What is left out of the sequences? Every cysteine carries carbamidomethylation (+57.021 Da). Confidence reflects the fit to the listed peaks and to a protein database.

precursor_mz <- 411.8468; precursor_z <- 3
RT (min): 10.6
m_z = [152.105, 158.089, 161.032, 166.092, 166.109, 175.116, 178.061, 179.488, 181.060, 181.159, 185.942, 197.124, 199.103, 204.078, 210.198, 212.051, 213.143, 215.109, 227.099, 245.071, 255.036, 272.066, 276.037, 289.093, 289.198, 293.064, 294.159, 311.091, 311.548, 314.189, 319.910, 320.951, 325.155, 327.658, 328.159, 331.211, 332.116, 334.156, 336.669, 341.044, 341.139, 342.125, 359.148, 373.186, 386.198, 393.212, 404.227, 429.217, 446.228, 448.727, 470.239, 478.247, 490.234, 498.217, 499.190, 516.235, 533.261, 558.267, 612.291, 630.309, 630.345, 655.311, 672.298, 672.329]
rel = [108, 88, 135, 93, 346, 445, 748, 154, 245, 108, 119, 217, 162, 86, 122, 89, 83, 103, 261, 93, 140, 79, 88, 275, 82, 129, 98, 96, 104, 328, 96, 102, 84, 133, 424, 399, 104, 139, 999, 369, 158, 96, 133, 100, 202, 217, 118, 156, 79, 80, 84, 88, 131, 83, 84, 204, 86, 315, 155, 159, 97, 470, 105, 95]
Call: CCQLPEDRR
Confidence: strong, 95%
Calculated mass: 1232.5390 Da | Share of listed intensity explained: 50% | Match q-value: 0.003 | From protein: Albumin (ALB, A0A8V0XJ14) | Location: 465-473 | Species: Gallus gallus | Order not shown by the fragments: C1-Q3, P5-E6
Peak labels:
mz,ion
336.669,y(5)^2
655.311,y(5)-NH3
175.116,y(1)
328.159,y(5)-NH3^2
331.211,y(2)
166.109,y(2)^2
314.189,y(2)-NH3
558.267,y(4)-NH3
289.093,internal-CQ
227.099,internal-PE
393.212,y(6)^2
199.103,internal-PE-CO
429.217,y(3)-NH3
327.658,y(5)-H2O^2
293.064,a(2)
215.109,y(3)-NH3^2
342.125,internal-PED
672.329,y(5)
245.071,internal-ED
158.089,y(1)-NH3
498.217,internal-PEDR
448.727,y(7)-NH3^2
446.228,y(3)

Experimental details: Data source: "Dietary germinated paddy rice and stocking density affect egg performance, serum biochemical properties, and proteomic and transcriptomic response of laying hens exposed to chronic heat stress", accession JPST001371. Sample: Gallus gallus. Laying hens under chronic cyclic heat stress were raised at low or high stocking density and fed diets with 0, 74 or 148 g/kg germinated paddy rice in a 2 × 3 factorial design. Serum was sampled at 0, 7 and 14 weeks and analysed by shotgun proteomics to find proteins responding to density and diet. Digestion was done with trypsin.